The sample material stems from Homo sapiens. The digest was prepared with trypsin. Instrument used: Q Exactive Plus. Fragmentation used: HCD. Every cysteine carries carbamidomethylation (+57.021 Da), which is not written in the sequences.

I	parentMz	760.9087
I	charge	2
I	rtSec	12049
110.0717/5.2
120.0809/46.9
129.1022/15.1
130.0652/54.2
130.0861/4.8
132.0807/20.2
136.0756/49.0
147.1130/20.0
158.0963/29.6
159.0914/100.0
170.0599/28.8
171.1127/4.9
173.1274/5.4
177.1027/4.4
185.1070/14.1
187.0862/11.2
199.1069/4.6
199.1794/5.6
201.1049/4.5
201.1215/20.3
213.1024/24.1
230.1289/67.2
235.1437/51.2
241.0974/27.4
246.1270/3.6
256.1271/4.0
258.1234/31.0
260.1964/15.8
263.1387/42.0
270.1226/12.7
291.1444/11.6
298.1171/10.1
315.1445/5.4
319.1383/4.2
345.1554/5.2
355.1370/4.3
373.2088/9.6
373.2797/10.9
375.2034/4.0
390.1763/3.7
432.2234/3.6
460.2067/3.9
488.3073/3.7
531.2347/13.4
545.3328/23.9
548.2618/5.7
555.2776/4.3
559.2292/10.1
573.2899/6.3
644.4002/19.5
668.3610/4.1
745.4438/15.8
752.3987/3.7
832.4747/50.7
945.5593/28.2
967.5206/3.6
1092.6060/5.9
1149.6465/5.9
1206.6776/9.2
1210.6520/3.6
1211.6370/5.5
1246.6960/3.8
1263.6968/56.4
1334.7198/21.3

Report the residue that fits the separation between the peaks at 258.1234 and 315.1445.
The residue mass of glycine (G) is 57.0215, which matches the gap of 57.0211.

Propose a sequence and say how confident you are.
#1 WAGGGFLSTVGDLLK [very strong]

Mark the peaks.
147.1130: y1 | 260.1964: y2 | 373.2797: y3 | 488.3073: y4 | 545.3328: y5 | 644.4002: y6 | 745.4438: y7 | 832.4747: y8 | 945.5593: y9 | 1149.6465: y11 | 1206.6776: y12 | 1263.6968: y13 | 1334.7198: y14 | 258.1234: b2 | 315.1445: b3 | 129.1022: y1-H2O | 130.0861: y1-NH3 | 230.1289: a2 | 752.3987: parent-NH3²⁺ | 173.1274: int LS-CO | 201.1215: int LS | 319.1383: int GGGF | 375.2034: int GGFL | 120.0809: immonium F | 159.0914: immonium W